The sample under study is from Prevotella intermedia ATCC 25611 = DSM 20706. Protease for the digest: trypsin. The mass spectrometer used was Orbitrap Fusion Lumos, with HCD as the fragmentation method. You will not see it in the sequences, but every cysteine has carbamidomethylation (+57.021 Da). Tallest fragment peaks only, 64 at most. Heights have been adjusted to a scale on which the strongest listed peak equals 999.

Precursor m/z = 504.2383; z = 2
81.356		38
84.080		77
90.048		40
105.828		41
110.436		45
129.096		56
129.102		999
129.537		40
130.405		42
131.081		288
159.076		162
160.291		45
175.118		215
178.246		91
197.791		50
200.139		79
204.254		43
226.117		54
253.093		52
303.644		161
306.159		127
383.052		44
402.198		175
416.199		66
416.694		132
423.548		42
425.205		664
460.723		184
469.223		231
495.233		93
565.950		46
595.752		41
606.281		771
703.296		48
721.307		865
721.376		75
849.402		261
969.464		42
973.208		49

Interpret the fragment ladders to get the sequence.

The 2+ precursor ion, m/z 504.2383, has neutral mass 1006.462 Da.

The y series is read from the C-terminus and starts from water plus a proton (19.018):
y1 175.118: +156.100 = R
y2 306.159: +131.041 = M
y3 469.223: +163.064 = Y
y4 606.281: +137.058 = H
y5 721.307: +115.026 = D
y6 849.402: +128.095 = K
MH+ - last y ion: 158.07 = a gap consistent with A + S, or G + T

b-ion ladder, read starting at the N-terminus, from a single proton (1.007):
b2 159.076: +158.069 = a gap consistent with A + S, or G + T
b4 402.198: +243.122 = a gap consistent with D + K, or R + S

So far the sequence reads [158.069 Da]KDHYMR, with masses in place of the unread parts.

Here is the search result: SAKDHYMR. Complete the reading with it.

- SA: calculated 158.069, observed 158.069
Calculated mass 1006.465 Da; observed 1006.462 Da.

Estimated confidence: 99%
Annotation: 721.307 (y(5)), 606.281 (y(4)), 425.205 (y(6)++), 131.081 (a(2)), 849.402 (y(6)), 469.223 (y(3)), 175.118 (y(1)), 460.723 (y(7)++), 402.198 (b(4)), 159.076 (b(2)), 303.644 (y(4)++), 416.694 (y(6)-NH3++), 306.159 (y(2)), 495.233 (p-H2O++), 200.139 (AK internal), 84.080 (imm K-NH3), 416.199 (y(6)-H2O++), 253.093 (DH internal), 703.296 (y(5)-H2O)